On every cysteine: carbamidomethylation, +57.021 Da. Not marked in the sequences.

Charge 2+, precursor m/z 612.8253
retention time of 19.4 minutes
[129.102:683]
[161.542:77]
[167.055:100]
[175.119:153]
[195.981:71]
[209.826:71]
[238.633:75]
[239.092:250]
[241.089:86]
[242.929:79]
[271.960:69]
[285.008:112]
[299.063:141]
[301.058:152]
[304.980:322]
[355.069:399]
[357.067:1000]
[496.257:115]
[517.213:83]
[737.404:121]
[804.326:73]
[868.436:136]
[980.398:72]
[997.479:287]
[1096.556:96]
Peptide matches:
1) KVEMLQPHSR	99%
PTMs: none
Elemental formula: C52H89N17O15S
Precursor error: -6.9 ppm
Bond coverage: 6 of 9
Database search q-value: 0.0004
Organism: Mus musculus
Observed mass: 1223.636 Da
Fragment ions: 175.119 (y1); 496.257 (y4); 737.404 (y6); 868.436 (y7); 997.479 (y8); 1096.556 (y9)

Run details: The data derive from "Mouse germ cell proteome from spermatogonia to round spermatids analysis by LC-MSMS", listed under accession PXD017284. This sample is of Mus musculus origin. Sample conditions: material: male germ cells; fraction: fraction 3. Protease: trypsin. The mass spectrometer used was Q Exactive HF, with HCD as the fragmentation method.